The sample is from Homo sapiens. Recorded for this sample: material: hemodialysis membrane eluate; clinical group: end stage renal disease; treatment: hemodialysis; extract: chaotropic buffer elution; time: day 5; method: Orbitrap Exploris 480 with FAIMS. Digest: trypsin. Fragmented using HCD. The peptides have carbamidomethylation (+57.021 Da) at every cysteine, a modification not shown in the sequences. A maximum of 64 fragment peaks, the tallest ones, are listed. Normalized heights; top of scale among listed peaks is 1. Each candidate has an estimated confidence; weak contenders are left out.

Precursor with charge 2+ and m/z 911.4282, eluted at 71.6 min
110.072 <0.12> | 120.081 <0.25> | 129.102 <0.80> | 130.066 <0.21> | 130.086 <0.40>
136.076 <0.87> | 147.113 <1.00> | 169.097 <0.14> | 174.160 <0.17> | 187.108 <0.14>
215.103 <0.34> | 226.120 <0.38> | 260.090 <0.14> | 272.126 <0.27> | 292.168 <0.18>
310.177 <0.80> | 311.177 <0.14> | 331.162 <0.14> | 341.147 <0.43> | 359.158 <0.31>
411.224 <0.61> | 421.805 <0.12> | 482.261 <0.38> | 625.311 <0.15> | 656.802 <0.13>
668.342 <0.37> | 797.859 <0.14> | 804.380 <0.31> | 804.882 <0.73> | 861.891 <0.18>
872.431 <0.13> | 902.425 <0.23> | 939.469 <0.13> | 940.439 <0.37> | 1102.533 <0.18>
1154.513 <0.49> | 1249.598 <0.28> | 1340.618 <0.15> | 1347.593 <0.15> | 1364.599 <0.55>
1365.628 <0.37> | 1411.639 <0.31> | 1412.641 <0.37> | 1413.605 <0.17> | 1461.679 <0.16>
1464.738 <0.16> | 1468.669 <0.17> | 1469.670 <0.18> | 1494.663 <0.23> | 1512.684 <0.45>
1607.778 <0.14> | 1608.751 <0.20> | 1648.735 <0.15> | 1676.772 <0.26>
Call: VDGSVDFYRDWATYK
Confidence: firm, 99%
Molecular formula: C84H116N20O26; Monoisotopic mass: 1820.8370 Da; Error: +2.7 ppm; Bonds covered: 12 of 14; Precursor neutral mass: 1820.842 Da; Residues the ladder does not order: V5-D6, R9-D10
Peak labels: 147.113 y1 | 136.076 immonium Y | 310.177 y2 | 129.102 y1-H2O | 411.224 y3 | 1154.513 b10 | 1512.684 b13 | 341.147 b4-H2O | 130.086 y1-NH3 | 482.261 y4 | 668.342 y5 | 1412.641 b12 isotope | 215.103 b2 | 804.380 y13++ | 1411.639 b12 | 359.158 b4 | 1249.598 y9 | 272.126 b3 | 120.081 immonium F | 902.425 p-H2O++ | 1494.663 b13-H2O | 1102.533 y8 | 292.168 y2-H2O | 861.891 y14++ | 625.311 y9++ | 1347.593 y10-NH3 | 331.162 a4 | 187.108 a2 | 260.090 internal DGS | 939.469 y7